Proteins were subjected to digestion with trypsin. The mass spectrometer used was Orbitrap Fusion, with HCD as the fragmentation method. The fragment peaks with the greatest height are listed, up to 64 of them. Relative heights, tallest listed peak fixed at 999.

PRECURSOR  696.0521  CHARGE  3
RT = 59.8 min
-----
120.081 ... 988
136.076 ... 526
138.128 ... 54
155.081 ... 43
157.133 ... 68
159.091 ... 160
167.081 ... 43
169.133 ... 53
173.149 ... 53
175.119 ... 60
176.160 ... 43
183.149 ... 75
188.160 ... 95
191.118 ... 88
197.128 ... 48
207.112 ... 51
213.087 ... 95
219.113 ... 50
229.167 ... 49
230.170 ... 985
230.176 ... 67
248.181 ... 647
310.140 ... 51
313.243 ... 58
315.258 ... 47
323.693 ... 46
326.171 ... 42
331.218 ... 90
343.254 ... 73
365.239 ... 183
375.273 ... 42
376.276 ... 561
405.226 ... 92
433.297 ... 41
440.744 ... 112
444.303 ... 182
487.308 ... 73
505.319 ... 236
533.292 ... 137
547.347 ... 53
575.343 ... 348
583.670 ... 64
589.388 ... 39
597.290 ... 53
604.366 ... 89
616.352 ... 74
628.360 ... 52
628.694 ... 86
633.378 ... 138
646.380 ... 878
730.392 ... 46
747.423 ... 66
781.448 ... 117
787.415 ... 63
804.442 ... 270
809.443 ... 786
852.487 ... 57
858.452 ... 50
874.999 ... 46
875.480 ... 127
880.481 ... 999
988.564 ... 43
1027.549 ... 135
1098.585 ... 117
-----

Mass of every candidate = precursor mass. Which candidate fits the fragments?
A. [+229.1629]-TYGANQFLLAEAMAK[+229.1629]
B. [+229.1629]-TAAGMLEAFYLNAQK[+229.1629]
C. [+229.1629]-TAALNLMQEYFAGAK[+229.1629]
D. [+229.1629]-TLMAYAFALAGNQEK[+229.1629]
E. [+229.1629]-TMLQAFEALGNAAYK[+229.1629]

[+229.1629]-TLMAYAFALAGNQEK[+229.1629], listed as D. Totals of matched b and y ions: 2 for A, 2 for B, 2 for C, 15 for D and 4 for E.

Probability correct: 99%
Fragment matches:
imm F 120.08
imm Y 136.08
AF-CO internal 191.12
AF internal 219.11
tag ion 230.17
b1 331.22
y1 376.28
b2 444.30
y2-H2O 487.31
y2 505.32
a3 547.35
b3 575.34
y3-NH3 616.35
y3 633.38
b4 646.38
y4-NH3 730.39
y4 747.42
a5 781.45
y5-NH3 787.42
y5 804.44
b5 809.44
a6 852.49
y6-NH3 858.45
y6 875.48
b6 880.48
y7 988.56
b7 1027.55
b8 1098.59